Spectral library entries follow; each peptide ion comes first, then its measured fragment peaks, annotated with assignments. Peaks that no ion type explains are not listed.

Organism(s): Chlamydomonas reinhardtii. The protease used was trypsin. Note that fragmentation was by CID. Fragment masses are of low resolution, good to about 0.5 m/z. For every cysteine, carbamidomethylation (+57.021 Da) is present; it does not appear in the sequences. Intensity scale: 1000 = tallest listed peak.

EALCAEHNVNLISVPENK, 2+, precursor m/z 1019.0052
469.3  107 <y4-H2O>
487.3  1000 <y4>
488.2  209 <y4 iso1>
586.4  78 <y5>
673.4  335 <y6>
786.5  133 <y7>
811.4  79 <b7>
862.7  88 <y15++>
899.6  79 <y8>
925.4  108 <b8>
1010.2  299 <parent-H2O++>
1112.8  84 <y10>
1138.6  80 <b10>
1226.7  169 <y11>
1227.7  90 <y11 iso1>
1251.6  152 <b11>
1252.7  104 <b11 iso1>
1363.8  200 <y12>
1364.7  612 <b12>
1365.7  354 <b12 iso1>
1433.7  114 <b13-H2O>
1451.7  91 <b13>
1452.8  95 <b13 iso1>
1492.8  78 <y13>
1532.8  997 <b14-H2O>
1533.8  773 <b14-H2O iso1>
1550.8  595 <b14>
1551.8  542 <b14 iso1>
Assignment confidence: 99%

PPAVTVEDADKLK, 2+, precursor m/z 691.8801
260.3  90 <y2>
365.3  180 <b4>
388.4  218 <y3>
503.4  117 <y4>
559.4  129 <y10++>
565.4  104 <b6>
574.4  394 <y5>
575.5  103 <y5 iso1>
618.8  483 <b12++>
643.5  863 <y12++>
683.1  1000 <parent-H2O++>
809.4  563 <b8>
810.4  218 <b8 iso1>
818.5  202 <y7>
880.4  151 <b9>
917.5  156 <y8>
995.5  850 <b10>
996.5  286 <b10 iso1>
1018.6  463 <y9>
1019.5  170 <y9 iso1>
1117.6  359 <y10>
1118.6  200 <y10 iso1>
1123.6  407 <b11>
1124.6  162 <b11 iso1>
1188.7  163 <y11>
1236.6  129 <b12>
1285.7  140 <y12>
Assignment confidence: 99%

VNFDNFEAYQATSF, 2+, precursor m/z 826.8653
553.3  701 <y5>
590.4  198 <b5>
716.4  673 <y6>
717.5  186 <y6 iso1>
720.4  169 <b6-NH3>
737.3  291 <b6>
787.5  622 <y7>
817.8  266 <parent-H2O++>
849.4  241 <b7-NH3>
866.4  421 <b7>
916.4  461 <y8>
937.4  583 <b8>
938.5  218 <b8 iso1>
1063.5  285 <y9>
1064.5  162 <y9 iso1>
1083.5  304 <b9-NH3>
1100.5  1000 <b9>
1101.5  402 <b9 iso1>
1228.5  414 <b10>
1229.6  190 <b10 iso1>
1299.6  276 <b11>
1400.6  430 <b12>
1401.6  230 <b12 iso1>
Assignment confidence: 99%

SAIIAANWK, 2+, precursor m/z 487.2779
272.2  441 <b3>
367.3  89 <b4-H2O>
385.3  372 <b4>
386.4  107 <b4 iso1>
408.4  645 <y7++>
428.3  90 <a5>
438.3  115 <b5-H2O>
447.3  201 <y3>
456.4  366 <b5>
457.3  85 <b5 iso1>
478.1  559 <parent-H2O++>
518.3  459 <y4>
519.3  100 <y4 iso1>
527.3  135 <b6>
589.3  934 <y5>
702.4  1000 <y6>
703.3  375 <y6 iso1>
810.4  151 <b8-NH3>
815.4  335 <y7>
816.4  170 <y7 iso1>
827.4  393 <b8>
828.4  193 <b8 iso1>
Assignment confidence: 99%